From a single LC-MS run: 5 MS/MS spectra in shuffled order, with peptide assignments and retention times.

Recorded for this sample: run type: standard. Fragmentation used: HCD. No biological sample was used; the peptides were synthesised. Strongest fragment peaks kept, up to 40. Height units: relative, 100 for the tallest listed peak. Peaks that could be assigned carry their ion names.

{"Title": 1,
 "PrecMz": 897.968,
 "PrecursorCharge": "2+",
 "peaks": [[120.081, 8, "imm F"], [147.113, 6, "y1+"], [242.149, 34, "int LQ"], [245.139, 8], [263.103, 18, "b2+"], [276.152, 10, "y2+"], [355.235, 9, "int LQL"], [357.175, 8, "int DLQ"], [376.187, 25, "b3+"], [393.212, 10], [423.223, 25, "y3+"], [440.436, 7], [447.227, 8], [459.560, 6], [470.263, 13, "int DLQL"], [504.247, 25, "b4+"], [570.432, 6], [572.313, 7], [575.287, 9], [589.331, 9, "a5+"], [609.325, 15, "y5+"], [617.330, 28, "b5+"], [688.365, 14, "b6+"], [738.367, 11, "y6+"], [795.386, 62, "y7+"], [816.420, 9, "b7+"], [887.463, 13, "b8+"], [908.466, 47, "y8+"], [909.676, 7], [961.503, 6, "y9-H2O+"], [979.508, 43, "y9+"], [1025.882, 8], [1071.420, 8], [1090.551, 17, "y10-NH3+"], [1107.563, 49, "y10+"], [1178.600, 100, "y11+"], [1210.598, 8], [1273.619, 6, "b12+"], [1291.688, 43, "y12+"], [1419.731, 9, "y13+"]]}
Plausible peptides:
- FDLQLAQALGESVFEK: secure, 99%
RT: 56.4 min

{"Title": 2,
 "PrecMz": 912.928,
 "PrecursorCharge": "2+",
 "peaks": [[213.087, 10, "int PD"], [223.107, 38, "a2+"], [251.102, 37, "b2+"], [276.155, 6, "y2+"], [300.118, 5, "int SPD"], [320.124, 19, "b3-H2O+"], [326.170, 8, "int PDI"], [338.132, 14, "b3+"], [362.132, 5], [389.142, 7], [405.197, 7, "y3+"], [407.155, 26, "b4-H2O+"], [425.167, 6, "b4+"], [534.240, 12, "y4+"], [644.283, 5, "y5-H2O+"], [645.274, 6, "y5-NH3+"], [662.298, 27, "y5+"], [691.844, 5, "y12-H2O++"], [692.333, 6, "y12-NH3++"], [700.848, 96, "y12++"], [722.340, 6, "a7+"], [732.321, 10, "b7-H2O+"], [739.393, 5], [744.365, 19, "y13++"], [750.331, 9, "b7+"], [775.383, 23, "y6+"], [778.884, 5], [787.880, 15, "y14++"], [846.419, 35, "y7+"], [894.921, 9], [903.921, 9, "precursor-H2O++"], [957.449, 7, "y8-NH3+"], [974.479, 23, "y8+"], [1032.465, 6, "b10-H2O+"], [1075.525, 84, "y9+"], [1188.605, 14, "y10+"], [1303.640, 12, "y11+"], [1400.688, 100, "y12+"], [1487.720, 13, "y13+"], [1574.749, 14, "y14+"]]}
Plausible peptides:
- SYSSPDITQAIQEEEK: secure, 99%
RT: 36.7 min

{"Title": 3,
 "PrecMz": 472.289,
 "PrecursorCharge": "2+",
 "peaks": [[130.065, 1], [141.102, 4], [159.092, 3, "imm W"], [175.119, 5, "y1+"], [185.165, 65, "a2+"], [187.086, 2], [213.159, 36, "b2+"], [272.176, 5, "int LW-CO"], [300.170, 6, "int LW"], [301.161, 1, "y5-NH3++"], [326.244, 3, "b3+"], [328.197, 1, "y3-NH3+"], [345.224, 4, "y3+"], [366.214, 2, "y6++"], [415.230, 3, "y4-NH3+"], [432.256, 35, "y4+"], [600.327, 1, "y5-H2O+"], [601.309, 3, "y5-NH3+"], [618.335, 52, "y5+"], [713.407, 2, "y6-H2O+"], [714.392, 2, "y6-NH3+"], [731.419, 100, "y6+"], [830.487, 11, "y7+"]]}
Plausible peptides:
- LVLWSGLR: secure, 99%
RT: 45.3 min

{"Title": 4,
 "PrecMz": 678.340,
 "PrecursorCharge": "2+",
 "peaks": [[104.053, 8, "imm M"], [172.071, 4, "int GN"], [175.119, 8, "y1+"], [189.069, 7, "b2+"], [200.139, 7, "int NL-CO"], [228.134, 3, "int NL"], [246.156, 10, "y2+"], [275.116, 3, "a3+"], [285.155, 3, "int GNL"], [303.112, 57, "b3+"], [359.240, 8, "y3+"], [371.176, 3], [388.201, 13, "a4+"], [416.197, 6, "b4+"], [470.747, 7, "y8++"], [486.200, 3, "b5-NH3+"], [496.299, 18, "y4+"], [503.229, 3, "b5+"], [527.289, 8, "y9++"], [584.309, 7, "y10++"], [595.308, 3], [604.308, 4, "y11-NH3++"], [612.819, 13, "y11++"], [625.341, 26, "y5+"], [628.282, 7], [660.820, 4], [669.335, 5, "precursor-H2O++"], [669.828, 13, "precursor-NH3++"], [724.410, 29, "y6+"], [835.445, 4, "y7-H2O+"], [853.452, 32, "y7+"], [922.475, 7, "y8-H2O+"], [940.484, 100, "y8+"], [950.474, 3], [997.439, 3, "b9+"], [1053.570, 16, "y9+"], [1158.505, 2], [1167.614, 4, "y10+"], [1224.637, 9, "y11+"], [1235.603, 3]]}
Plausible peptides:
- MGNLSEVEHLAR: secure, 99%
RT: 33.0 min

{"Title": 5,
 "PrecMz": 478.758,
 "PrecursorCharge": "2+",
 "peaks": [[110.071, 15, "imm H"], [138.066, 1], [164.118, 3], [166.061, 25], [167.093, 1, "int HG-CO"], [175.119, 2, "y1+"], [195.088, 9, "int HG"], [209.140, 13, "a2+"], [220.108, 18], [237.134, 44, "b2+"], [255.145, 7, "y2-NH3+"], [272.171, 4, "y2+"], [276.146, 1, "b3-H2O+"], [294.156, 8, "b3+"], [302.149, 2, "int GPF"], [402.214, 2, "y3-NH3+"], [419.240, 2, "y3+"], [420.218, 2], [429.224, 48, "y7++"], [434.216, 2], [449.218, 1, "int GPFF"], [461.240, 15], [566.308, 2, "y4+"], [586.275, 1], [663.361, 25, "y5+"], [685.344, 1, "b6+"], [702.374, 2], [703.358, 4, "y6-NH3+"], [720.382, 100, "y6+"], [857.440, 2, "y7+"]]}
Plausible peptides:
- VHGPFFPR: secure, 99%
RT: 29.3 min